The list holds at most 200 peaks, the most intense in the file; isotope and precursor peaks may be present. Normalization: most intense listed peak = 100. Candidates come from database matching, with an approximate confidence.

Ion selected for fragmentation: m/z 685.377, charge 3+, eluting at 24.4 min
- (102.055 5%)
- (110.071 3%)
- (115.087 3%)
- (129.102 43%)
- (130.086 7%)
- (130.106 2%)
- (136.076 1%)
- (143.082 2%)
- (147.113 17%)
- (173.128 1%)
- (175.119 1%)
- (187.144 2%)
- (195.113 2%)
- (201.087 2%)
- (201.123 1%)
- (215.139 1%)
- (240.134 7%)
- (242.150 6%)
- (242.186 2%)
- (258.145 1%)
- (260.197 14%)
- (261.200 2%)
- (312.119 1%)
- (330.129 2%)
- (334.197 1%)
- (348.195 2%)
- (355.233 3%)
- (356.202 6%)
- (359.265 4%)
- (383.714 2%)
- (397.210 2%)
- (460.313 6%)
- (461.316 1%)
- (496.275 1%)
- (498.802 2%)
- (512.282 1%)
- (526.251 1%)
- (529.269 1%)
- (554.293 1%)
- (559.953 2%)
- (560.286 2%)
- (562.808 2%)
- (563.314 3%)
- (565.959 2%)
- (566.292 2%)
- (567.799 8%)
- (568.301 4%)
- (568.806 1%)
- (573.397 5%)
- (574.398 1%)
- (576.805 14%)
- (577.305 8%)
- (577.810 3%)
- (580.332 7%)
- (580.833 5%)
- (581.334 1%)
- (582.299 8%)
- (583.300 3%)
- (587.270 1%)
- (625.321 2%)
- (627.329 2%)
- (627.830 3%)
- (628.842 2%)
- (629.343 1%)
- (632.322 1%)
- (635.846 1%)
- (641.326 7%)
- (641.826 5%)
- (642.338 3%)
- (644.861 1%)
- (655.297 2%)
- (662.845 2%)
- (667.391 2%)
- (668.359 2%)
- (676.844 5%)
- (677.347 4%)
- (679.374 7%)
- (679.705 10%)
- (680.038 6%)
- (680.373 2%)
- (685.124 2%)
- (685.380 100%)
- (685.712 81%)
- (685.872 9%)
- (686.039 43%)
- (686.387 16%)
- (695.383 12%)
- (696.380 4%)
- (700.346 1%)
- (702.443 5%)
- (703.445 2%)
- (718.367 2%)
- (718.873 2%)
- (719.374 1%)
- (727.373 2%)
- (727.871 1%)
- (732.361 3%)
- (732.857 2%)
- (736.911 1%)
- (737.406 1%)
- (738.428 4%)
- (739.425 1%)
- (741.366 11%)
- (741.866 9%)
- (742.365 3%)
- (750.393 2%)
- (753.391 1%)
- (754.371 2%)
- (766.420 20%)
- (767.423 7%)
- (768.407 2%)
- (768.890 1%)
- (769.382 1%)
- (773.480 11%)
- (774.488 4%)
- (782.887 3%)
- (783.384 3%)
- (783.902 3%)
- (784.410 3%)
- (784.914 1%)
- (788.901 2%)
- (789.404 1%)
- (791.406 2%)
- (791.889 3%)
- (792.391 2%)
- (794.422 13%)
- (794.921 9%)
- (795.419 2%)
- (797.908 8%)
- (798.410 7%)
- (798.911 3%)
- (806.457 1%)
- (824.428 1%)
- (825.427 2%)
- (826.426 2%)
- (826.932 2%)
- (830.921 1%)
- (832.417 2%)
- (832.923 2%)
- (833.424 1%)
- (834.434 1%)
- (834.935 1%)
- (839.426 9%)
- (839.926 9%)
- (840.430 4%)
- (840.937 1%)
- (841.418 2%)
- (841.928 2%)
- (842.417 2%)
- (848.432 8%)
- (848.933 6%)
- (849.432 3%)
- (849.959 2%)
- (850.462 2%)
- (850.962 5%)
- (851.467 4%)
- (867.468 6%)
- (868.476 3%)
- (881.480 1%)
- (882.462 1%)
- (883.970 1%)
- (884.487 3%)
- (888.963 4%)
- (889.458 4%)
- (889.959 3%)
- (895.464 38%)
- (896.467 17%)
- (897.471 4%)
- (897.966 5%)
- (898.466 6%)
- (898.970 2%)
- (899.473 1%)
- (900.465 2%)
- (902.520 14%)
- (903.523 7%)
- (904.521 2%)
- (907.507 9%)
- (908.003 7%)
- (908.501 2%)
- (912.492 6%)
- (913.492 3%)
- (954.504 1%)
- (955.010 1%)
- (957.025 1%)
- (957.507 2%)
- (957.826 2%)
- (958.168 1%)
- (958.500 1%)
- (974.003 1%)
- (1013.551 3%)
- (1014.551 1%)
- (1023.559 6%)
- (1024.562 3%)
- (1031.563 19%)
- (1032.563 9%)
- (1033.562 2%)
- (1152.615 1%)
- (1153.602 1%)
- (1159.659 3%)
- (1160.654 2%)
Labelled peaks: 685.380 [prec+++] | 685.712 [prec+++ isotope] | 129.102 [y1-H2O+] | 895.464 [b9+] | 766.420 [b8+] | 1031.563 [y9+] | 896.467 [b9+ isotope] | 147.113 [y1+] | 576.805 [b11++] | 260.197 [y2+] | 902.520 [y8+] | 695.383 [b7+] | 773.480 [y7+] | 741.366 [b14++] | 679.705 [prec-NH3+++] | 839.426 [b16-H2O++] | 1032.563 [y9+ isotope] | 839.926 [b16-H2O++ isotope] | 741.866 [b14++ isotope] | 577.305 [b11++ isotope] | 567.799 [b11-H2O++] | 797.908 [b15++] | 582.299 [b6+] | 848.432 [b16++] | 130.086 [y1-NH3+] | 580.332 [y10++] | 767.423 [b8+ isotope] | 903.523 [y8+ isotope] | 641.326 [b12++] | 240.134 [EK-H2O internal] | 798.410 [b15++ isotope] | 679.374 [prec-H2O+++] | 867.468 [a9+] | 848.933 [b16++ isotope] | 460.313 [y4+] | 1023.559 [b10+] | 680.038 [prec-NH3+++ isotope] | 356.202 [b4+] | 898.466 [b17++ isotope] | 580.833 [y10++ isotope] | 676.844 [b13++] | 702.443 [y6+] | 641.826 [b12++ isotope] | 897.966 [b17++] | 573.397 [y5+] | 102.055 [Imm-E] | 774.488 [y7+ isotope] | 677.347 [b13++ isotope] | 568.301 [b11-H2O++ isotope] | 840.430 [b16-H2O++ 2nd isotope] | 889.458 [b17-H2O++ isotope] | 897.471 [b9+ 2nd isotope] | 359.265 [y3+] | 888.963 [b17-H2O++] | 738.428 [a8+] | 115.087 [a2+] | 1159.659 [y10+] | 1024.562 [b10+ isotope] | 849.432 [b16++ 2nd isotope] | 798.911 [b15++ 2nd isotope] | 1013.551 [y9-H2O+] | 742.365 [b14++ 2nd isotope] | 868.476 [a9+ isotope] | 583.300 [b6+ isotope] | 732.361 [b14-H2O++] | 577.810 [b11++ 2nd isotope] | 889.959 [b17-H2O++ 2nd isotope] | 201.087 [AE internal] | 143.082 [b2+] | 1033.562 [y9+ 2nd isotope] | 849.959 [y15++] | 850.462 [y15++ isotope] | 898.970 [b17++ 2nd isotope] | 680.373 [prec-NH3+++ 2nd isotope] | 668.359 [PELAEK internal] | 242.186 [y2-H2O+] | 130.106 [y1-H2O+ isotope] | 330.129 [EEA internal] | 703.445 [y6+ isotope] | 1160.654 [y10+ isotope] | 732.857 [b14-H2O++ isotope] | 261.200 [y2+ isotope] | 904.521 [y8+ 2nd isotope] | 383.714 [b8++] | 667.391 [a7+] | 187.144 [IT-CO internal] | 348.195 [b7++] | 788.901 [b15-H2O++] | 954.504 [b18++] | 258.145 [EK internal] | 736.911 [y13++] | 739.425 [a8+ isotope] | 568.806 [b11-H2O++ 2nd isotope] | 1014.551 [y9-H2O+ isotope] | 461.316 [y4+ isotope] | 312.119 [EEA-H2O internal] | 512.282 [b10++] | 737.406 [y13++ isotope] | 840.937 [b16-H2O++ 3rd isotope] | 201.123 [TV internal] | 955.010 [b18++ isotope] | 581.334 [y10++ 2nd isotope] | 574.398 [y5+ isotope] | 173.128 [TV-CO internal] | 215.139 [IT internal] | 635.846 [y11-H2O++] | 899.473 [b17++ 3rd isotope] | 632.322 [b12-H2O++] | 789.404 [b15-H2O++ isotope]
First choice: AAGRPELAEKEEAEITVLK
Reliability: 99%
Formula: C89H152N24O31 | Bonds covered: 15 of 18 | Protein: GatB/YqeY domain protein (Amuc_0067, B2ULC3) | Residues: 80-98 | Organism: Akkermansia muciniphila | Observed mass: 2053.109 Da

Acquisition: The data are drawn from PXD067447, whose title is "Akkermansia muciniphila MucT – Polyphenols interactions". The sample originates from Akkermansia muciniphila ATCC BAA-835. The sample: strain: MucT (ATCC BAA-835); material: cells; medium: basal medium; treatment: vehicle control; time: 21 h. Digestion of the proteins employed trypsin. Fragmentation: HCD; instrument: Orbitrap Exploris 480.